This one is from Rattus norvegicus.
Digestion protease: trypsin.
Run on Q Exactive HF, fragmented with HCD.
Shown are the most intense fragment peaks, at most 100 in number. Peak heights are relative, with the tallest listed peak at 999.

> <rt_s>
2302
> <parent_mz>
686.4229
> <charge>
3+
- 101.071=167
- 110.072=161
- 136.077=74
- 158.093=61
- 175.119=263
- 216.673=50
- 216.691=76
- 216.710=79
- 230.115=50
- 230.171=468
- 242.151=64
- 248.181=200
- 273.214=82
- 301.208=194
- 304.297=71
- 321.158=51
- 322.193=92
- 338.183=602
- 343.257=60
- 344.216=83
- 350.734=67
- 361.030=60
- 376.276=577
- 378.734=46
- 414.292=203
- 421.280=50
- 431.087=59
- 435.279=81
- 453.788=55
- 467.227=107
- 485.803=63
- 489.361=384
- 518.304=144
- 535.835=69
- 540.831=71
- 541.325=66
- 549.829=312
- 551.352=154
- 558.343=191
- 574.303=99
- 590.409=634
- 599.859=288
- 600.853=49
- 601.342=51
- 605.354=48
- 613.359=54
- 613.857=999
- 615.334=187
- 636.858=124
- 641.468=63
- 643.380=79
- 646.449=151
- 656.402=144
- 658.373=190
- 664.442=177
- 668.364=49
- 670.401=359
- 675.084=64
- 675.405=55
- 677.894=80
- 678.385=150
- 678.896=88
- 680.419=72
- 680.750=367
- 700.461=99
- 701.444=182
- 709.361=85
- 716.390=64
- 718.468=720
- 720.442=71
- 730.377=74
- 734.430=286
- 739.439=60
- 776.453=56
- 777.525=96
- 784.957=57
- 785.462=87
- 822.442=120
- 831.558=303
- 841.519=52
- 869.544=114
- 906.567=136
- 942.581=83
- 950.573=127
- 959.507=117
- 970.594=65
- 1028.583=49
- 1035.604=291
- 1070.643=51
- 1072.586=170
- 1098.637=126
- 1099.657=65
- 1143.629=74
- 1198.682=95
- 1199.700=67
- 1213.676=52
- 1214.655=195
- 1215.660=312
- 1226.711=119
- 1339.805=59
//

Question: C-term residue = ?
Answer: K, that is, lysine.

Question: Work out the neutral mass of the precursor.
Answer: Using (m/z − 1.00728) × 3, the mass is 2056.247 Da.

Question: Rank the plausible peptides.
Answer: [+229.1629]-RQELITQQIQTLK[+229.1629] [0.99]

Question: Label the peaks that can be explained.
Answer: 101.071 [immonium Q], 230.115 [TQ internal], 230.171 [whole tag], 242.151 [QI internal], 322.193 [b3++], 350.734 [y4-H2O++], 376.276 [y1+], 378.734 [b4++], 435.279 [b5++], 485.803 [b6++], 489.361 [y2+], 540.831 [b7-H2O++], 549.829 [b7++], 590.409 [y3+], 605.354 [b8-NH3++], 613.857 [b8++], 643.380 [b3+], 670.401 [b9++], 680.419 [prec-H2O+++], 680.750 [prec-NH3+++], 700.461 [y4-H2O+], 701.444 [y4-NH3+], 718.468 [y4+], 734.430 [b10++], 739.439 [b4-NH3+], 784.957 [b11++], 785.462 [b11++ isotope], 831.558 [y5+], 869.544 [b5+], 942.581 [y6-NH3+], 970.594 [b6+], 1070.643 [y7-NH3+], 1098.637 [b7+], 1226.711 [b8+], 1339.805 [b9+]

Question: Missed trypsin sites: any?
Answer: It contains 1, located after R1.

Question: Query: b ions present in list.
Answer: b3, b4, b5, b6, b7, b8, b9, b10 and b11.